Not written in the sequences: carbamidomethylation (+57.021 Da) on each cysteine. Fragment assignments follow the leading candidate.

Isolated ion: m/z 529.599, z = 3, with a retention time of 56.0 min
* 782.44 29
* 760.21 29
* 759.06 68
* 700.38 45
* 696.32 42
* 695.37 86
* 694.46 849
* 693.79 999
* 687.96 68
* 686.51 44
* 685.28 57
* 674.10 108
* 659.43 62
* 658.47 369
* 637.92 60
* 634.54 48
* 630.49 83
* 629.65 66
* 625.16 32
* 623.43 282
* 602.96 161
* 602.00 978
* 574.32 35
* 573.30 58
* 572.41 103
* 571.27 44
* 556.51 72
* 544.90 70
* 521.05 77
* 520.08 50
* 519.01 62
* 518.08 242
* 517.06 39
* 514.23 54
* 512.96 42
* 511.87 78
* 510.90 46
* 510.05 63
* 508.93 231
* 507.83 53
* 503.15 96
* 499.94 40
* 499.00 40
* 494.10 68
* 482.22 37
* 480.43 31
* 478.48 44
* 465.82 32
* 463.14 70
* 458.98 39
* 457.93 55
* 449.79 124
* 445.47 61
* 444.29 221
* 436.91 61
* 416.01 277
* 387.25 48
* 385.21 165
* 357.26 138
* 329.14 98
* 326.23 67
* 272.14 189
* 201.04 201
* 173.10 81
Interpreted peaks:
y3 329.14
y8++ 508.93
y9++ 602.00
y11++ 693.79
b2 201.04
b4 385.21
b5 571.27
b6 700.38
b8++ 507.83
b9++ 572.41
a2 173.10
y2 or b3 272.14
y4 or y7++ 444.29
y10++ or b11++ 658.47
Top candidate: AEAIWEKWEDGPR (confident)
Modified residues: none
Molecular formula: C72H103N19O22
Calculated monoisotopic mass: 1585.7525 Da
Neutral mass: 1585.775 Da
Order taken from the database: A1-E2, A3-I4, K7-W8, G11-R13

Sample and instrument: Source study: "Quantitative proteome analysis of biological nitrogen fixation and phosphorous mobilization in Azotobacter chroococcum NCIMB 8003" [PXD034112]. Recorded for this sample: organism: Azotobacter chroococcum; strain: NCIMB 8003; material: cells. Digestion of the proteins employed trypsin. MS/MS on Orbitrap Fusion, fragmentation by CID. Fragment masses are of low resolution, good to about 0.5 m/z.